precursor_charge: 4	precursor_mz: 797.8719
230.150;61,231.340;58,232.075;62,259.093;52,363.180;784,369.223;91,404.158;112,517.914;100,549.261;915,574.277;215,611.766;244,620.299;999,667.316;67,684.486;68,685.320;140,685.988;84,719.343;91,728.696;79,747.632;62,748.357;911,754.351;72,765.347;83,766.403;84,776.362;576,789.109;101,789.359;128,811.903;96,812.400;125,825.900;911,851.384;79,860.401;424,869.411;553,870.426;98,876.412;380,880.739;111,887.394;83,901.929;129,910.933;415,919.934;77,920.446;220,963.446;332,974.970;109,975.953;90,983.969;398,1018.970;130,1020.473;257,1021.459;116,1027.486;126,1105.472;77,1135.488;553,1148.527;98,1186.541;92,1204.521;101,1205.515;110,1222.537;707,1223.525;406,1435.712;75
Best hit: AC[Carbamidomethyl]ATKPEELSVHNNVSTQSN[Deamidated]GSQQAWGMR
Est. probability: 0.99
PTMs: carbamidomethylation on C2 and deamidation on N20; Precursor mass error: +5.4 ppm; Intensity explained: 80%; Backbone bonds with an ion: 17 of 28; Precursor neutral mass: 3187.458 Da
Peak assignments: y3 at 363.180 | y4 at 549.261 | y5 at 620.299 | y6 at 748.357 | y7 at 876.412 | y8 at 963.446 | y9 at 1020.473 | y10 at 1135.488 | y11 at 1222.537 | y11++ at 611.766 | b2 at 232.075 | b4 at 404.158 | b8 at 887.394 | b13++ at 719.343 | b14++ at 776.362 | b14+++ at 517.914 | b15++ at 825.900 | b16++ at 869.411 | b17++ at 919.934 | b18++ at 983.969 | b19++ at 1027.486 | b19+++ at 685.320 | b25+++ at 880.739 | y11-H2O at 1204.521 | y11-NH3 at 1205.515 | b16-H2O++ at 860.401 | b17-H2O++ at 910.933 | b18-H2O++ at 974.970 | b19-NH3++ at 1018.970 | b22-NH3++ at 1148.527 | int. TK at 230.150 | int. EE at 259.093

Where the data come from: Taxon: Homo sapiens. The sample: strain: HEK293T; material: cells. Digest: trypsin. The peptide ions were fragmented by HCD.